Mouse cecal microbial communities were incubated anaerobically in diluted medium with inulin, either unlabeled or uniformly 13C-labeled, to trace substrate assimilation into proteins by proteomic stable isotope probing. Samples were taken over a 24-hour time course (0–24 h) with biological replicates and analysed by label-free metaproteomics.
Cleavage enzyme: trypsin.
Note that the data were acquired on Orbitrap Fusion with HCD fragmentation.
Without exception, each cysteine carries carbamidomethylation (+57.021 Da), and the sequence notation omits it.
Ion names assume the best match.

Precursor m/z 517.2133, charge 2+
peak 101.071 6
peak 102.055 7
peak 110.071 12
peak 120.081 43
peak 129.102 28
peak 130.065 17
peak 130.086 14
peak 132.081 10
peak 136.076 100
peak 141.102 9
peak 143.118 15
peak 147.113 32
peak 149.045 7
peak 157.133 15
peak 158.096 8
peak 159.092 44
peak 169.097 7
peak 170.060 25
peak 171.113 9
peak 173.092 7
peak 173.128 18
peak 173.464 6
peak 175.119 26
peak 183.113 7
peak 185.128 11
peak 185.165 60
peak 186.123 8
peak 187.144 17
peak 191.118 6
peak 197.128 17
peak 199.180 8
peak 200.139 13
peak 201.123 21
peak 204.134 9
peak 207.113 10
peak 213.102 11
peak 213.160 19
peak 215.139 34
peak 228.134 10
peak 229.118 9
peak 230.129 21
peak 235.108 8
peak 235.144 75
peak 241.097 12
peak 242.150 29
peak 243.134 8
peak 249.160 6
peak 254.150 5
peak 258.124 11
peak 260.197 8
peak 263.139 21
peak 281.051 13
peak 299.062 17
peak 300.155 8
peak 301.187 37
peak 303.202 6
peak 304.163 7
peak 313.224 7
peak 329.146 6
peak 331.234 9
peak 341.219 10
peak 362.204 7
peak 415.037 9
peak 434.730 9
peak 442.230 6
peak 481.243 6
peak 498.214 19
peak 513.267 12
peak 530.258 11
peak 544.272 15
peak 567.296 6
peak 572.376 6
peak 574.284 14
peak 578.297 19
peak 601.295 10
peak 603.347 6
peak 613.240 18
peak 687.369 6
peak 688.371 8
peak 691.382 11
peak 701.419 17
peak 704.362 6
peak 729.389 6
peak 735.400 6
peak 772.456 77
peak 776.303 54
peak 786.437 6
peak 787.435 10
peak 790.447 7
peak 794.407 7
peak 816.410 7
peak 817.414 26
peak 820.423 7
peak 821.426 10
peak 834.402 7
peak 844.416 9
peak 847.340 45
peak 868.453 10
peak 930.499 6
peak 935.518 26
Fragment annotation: 136.08 (imm. Y); 159.09 (imm. W); 175.12 (y1); 230.13 (a2); 258.12 (b2); 498.21 (y3); 613.24 (y4); 776.30 (y5); 847.34 (y6)
Best match: WAYDCYR (95%)
Modifications: only the fixed ones
Intensity explained: 21%
Bonds covered: 5 of 6
Order not shown by the fragments: C5-Y6